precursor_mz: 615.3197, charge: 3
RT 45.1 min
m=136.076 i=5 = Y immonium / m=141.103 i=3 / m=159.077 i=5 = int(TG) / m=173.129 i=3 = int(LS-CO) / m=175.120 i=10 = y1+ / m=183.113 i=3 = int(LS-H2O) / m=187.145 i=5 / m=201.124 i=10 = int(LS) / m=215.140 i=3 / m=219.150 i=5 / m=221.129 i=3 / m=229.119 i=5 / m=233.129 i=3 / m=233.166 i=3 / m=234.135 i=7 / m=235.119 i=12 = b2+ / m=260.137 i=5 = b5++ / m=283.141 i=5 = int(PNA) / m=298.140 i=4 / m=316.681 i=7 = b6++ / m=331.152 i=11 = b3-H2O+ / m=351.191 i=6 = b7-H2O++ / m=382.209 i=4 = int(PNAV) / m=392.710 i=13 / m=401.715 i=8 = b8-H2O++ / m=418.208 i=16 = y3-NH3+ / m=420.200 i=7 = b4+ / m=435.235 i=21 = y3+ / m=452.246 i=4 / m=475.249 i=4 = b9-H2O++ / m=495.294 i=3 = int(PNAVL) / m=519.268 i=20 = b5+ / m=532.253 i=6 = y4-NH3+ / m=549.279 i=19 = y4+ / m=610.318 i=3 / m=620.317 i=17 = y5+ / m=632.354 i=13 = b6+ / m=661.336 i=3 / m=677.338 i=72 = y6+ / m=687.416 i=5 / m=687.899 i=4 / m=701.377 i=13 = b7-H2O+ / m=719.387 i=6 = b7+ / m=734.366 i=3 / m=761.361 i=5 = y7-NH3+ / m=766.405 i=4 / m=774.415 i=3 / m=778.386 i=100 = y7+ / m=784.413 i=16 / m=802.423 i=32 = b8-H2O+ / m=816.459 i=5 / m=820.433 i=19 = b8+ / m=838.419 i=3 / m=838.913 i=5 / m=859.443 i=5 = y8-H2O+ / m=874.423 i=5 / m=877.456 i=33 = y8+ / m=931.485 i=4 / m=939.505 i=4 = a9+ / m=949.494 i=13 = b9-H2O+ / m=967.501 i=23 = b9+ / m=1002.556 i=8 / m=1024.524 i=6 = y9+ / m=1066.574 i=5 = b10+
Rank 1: HPNAVLSTFVTGANPYR
Reliability: very strong, 99%
Modifications: none
Calculated mass: 1842.9377 Da
Backbone bonds with an ion: 13 of 16
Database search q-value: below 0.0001
Species: Gibberella zeae
Neutral mass: 1842.937 Da
Residues whose order the peaks leave open: H1-P2, N3-A4, P15-Y16

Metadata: Species: Fusarium graminearum. The sample: extract: stress granule-enriched fraction. Proteolysis was carried out with trypsin. Tandem mass spectra were obtained on Q Exactive.